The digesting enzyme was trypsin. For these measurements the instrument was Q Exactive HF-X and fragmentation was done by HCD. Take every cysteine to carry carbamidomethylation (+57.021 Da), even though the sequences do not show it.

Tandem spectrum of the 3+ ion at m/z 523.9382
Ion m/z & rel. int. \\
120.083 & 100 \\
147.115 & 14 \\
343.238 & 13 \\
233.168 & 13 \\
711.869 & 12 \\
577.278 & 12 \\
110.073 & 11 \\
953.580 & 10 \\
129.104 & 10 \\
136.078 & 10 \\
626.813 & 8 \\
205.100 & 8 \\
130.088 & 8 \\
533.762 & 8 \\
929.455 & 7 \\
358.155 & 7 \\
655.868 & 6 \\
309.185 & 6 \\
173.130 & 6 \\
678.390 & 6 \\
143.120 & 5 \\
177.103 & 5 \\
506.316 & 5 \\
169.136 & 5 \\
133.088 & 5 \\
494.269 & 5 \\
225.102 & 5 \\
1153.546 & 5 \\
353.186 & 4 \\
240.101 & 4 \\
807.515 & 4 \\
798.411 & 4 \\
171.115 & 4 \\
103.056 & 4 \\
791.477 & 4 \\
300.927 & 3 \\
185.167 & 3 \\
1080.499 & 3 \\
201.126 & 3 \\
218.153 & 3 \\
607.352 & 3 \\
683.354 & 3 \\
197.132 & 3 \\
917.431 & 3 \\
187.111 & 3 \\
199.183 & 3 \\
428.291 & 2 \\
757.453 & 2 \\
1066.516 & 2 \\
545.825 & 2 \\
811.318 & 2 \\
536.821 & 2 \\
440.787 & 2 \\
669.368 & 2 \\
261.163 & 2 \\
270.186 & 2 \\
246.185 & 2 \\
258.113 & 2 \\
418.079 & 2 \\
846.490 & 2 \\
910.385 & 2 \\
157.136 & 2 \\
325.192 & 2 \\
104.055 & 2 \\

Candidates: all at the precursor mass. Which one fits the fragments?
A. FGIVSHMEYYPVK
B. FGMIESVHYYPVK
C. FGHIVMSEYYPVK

It's A: FGIVSHMEYYPVK. Matched b and y ions stand at 14 for A, 7 for B and 8 for C.

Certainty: very high, 99%
Peak annotations: 104.055 M immonium | 110.073 H immonium | 120.083 F immonium | 129.104 y1-H2O | 130.088 y1-NH3 | 136.078 Y immonium | 143.120 int(GI-CO) | 147.115 y1 | 169.136 int(PV-CO) | 171.115 int(GI) | 177.103 a2 | 187.111 int(VS) | 197.132 int(PV) | 205.100 b2 | 225.102 int(SH) | 246.185 y2 | 270.186 int(GIV) | 343.238 y3 | 533.762 y8++ | 577.278 y9++ | 626.813 y10++ | 669.368 y5 | 683.354 y11++ | 711.869 y12++ | 798.411 y6 | 929.455 y7 | 1066.516 y8 | 1153.546 y9
Another precursor seems to contribute: EQIAIFEAK, 2+, precursor 524.80. Ions: 218.153 y2 | 258.113 b2 | 494.269 y4 | 607.352 y5 | 678.390 y6 | 791.477 y7